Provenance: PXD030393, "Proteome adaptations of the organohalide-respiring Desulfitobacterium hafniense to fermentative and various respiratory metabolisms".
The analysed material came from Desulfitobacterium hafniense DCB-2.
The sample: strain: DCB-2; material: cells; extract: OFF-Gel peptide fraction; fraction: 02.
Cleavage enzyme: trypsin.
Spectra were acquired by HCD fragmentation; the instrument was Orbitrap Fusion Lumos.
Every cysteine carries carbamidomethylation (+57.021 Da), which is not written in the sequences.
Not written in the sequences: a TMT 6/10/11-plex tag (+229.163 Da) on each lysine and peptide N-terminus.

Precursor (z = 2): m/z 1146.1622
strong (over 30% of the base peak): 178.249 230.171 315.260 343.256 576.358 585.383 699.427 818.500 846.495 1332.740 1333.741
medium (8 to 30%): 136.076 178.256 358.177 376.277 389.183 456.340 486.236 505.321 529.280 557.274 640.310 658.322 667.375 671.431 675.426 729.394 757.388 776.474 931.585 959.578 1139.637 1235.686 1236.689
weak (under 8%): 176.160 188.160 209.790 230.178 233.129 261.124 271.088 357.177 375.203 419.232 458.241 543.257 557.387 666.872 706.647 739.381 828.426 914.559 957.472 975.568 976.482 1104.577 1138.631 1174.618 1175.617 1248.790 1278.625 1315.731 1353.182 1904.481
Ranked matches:
- ILENFIPPYQATVAEK: 99%
Modifications: only the fixed ones
Matched intensity: 79%
Protein: Glutamyl-tRNA(Gln) amidotransferase subunit A (gatA, B8FP46)
Location: 95-110
Neutral mass: 2290.310 Da
Order not fixed by the main ion series: Q10-A11
Peak identities: 376.277 (y1), 505.321 (y2), 576.358 (y3), 675.426 (y4), 776.474 (y5), 975.568 (y7), 1138.631 (y8), 1235.686 (y9), 1332.740 (y10), 666.872 (y10^2), 343.256 (b1), 456.340 (b2), 585.383 (b3), 699.427 (b4), 846.495 (b5), 959.578 (b6), 315.260 (a1), 557.387 (a3), 671.431 (a4), 818.500 (a5), 931.585 (a6), 233.129 (internal PY-CO), 261.124 (internal PY), 357.177 (internal LEN), 358.177 (internal PPY), 375.203 (internal NFI), 389.183 (internal PYQ), 486.236 (internal PPYQ), 557.274 (internal PPYQA), 658.322 (internal PPYQAT), 136.076 (imm(Y)), 230.171 (intact tag), 1333.741 (y10 13C)